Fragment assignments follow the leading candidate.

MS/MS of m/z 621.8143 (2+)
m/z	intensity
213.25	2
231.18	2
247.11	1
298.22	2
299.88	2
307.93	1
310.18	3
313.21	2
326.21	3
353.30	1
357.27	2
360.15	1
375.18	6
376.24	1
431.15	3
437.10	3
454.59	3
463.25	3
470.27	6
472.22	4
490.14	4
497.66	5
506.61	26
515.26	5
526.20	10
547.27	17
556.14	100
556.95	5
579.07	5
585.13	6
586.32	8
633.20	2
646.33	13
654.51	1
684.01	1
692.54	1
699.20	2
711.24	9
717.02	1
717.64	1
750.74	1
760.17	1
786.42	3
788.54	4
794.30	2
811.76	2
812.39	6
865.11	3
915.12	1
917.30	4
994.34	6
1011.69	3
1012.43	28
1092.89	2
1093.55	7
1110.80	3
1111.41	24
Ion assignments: {"b3": 326.21, "y3": 360.15, "y4": 431.15, "b4-H2O": 437.10, "y5-NH3": 515.26, "b5": 526.20, "y7": 646.33, "b8": 711.24, "b9-H2O": 794.30, "b9": 812.39, "y10": 917.30, "b11-H2O": 994.34, "b11": 1012.43, "b12-H2O": 1093.55, "b12": 1111.41}
Putative peptide: (+26.02)-EAVEAAGGTAEVI, probability 0.70; or something unlisted, probability 0.30
Neutral mass: 1241.614 Da

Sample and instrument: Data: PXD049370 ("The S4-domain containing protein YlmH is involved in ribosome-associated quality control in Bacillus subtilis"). Sampled organism(s): Bacillus subtilis subsp. subtilis str. 168. The sample: strain: 168; material: cells; medium: LB; extract: anti-FLAG affinity pull-down, in-gel tryptic digest. Protease for the digest: trypsin. The mass spectrometer was Q Exactive Plus. Fragment m/z values are accurate only to about 0.5.